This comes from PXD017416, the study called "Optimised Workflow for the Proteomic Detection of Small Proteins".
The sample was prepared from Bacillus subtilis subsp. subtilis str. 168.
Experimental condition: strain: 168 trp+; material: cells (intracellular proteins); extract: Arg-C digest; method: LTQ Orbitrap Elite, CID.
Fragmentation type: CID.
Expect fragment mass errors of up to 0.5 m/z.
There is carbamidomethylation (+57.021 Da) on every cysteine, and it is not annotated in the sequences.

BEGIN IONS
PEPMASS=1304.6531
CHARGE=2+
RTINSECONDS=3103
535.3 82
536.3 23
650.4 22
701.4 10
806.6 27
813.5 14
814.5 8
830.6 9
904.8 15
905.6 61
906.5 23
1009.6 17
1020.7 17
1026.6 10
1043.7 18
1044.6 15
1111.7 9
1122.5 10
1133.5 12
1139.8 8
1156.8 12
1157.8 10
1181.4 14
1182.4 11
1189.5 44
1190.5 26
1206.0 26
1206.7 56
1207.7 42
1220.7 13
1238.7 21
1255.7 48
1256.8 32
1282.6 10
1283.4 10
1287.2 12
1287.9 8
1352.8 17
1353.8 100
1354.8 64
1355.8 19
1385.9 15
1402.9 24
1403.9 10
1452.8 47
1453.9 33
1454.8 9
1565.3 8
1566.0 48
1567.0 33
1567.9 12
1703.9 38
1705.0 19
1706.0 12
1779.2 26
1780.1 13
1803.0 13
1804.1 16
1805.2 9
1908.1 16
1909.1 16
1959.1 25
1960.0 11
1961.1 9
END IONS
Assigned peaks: 535.3 y5 | 650.4 y6 +N(deam) | 806.6 y8 +GV | 905.6 y9 +V | 1020.7 y10 +D | 1206.7 y12 +GE | 1353.8 y13 +F | 1452.8 y14 +V | 1566.0 y15 +L | 1779.2 y17 +NV | 1908.1 y18 +E | 701.4 b6 | 830.6 b7 +E | 1043.7 b9 +NV | 1156.8 b10 +L | 1255.7 b11 +V | 1402.9 b12 +F | 1703.9 b15 +GED | 1803.0 b16 +V | 1959.1 b18 +GV | 813.5 b7-NH3 | 1026.6 b9-NH3 | 1139.8 b10-NH3 | 1238.7 b11-NH3 | 1385.9 b12-NH3 | 536.3 y5 isotope | 814.5 b7-NH3 isotope | 906.5 y9 isotope | 1044.6 b9 isotope | 1157.8 b10 isotope | 1207.7 y12 isotope | 1256.8 b11 isotope | 1354.8 y13 isotope | 1403.9 b12 isotope | 1453.9 y14 isotope | 1567.0 y15 isotope | 1705.0 b15 isotope | 1780.1 y17 isotope | 1804.1 b16 isotope | 1909.1 y18 isotope | 1960.0 b18 isotope
Assignment: TELKNDENVLVFGEDVGVN(deam)GGVFR 0.95
Modified residues: deamidation on N19 | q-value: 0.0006 | Protein match: Pyruvate dehydrogenase E1 component subunit beta (pdhB, P21882) | Observed mass: 2607.292 Da